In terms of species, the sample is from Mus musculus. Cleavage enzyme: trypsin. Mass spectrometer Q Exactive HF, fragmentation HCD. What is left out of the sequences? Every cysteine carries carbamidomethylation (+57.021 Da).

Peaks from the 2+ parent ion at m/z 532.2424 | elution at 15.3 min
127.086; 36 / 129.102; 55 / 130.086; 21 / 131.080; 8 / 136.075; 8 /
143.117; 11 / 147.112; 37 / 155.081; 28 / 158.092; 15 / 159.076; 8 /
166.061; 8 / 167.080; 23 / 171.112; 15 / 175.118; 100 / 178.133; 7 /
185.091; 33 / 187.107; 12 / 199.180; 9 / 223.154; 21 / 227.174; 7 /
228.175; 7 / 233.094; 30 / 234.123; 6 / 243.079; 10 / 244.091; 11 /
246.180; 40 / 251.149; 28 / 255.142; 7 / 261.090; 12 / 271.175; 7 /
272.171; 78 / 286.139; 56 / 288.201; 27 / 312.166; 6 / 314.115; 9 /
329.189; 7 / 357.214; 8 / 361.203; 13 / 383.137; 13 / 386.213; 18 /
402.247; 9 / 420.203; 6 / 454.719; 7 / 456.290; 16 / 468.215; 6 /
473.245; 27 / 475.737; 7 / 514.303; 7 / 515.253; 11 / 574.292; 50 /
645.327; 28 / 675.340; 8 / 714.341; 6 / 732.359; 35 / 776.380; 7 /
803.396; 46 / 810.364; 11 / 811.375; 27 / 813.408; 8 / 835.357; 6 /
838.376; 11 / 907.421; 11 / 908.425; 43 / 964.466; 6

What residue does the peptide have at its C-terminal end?
Arginine, symbol R.

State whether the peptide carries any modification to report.
No reportable modification.

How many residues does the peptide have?
11 residues.

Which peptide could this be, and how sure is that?
1) EMASATSGPGR: 0.99

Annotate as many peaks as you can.
y1-NH3: 158.092
y1: 175.118
a2: 233.094
b2-H2O: 243.079
b2: 261.090
y3-NH3: 312.166
b3-H2O: 314.115
y3: 329.189
y4: 386.213
y5: 473.245
y6: 574.292
y7: 645.327
y8: 732.359
y9: 803.396